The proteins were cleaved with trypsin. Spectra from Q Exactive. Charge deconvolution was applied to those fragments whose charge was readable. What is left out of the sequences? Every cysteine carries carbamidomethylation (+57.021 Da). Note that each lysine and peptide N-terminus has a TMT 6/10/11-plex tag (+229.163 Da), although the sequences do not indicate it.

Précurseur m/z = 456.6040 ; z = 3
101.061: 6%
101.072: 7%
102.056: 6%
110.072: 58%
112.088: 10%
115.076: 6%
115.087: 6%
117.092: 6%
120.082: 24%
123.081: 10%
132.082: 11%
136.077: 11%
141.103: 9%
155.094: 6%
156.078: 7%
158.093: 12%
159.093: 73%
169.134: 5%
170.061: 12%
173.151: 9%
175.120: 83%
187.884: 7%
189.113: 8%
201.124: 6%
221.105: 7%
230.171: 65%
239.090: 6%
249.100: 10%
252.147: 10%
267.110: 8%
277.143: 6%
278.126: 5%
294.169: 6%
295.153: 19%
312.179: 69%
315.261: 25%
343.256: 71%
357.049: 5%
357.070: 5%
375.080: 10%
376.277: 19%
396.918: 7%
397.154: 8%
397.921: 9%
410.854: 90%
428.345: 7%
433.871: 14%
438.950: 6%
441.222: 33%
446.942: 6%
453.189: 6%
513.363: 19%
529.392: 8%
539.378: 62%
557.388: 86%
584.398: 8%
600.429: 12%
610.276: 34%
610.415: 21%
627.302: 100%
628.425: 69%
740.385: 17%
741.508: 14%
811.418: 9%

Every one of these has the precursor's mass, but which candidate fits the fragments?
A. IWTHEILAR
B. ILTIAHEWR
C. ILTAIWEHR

It's C: ILTAIWEHR. Matched b and y ions by option: 2 for A, 6 for B and 10 for C.

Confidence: almost certain
Assignments: E immonium at 102.06, H immonium at 110.07, R-NH3 immonium at 112.09, y1-NH3 at 158.09, W immonium at 159.09, y1 at 175.12, cleaved tag at 230.17, int. EH-H2O at 249.10, int. EH at 267.11, y2-H2O at 294.17, y2-NH3 at 295.15, y2 at 312.18, a1 at 315.26, b1 at 343.26, a2 at 428.35, y3 at 441.22, int. WEH at 453.19, a3 at 529.39, b3-H2O at 539.38, b3 at 557.39, a4 at 600.43, y4-NH3 at 610.28, b4-H2O at 610.42, y4 at 627.30, b4 at 628.43, y5 at 740.39, b5 at 741.51, y6 at 811.42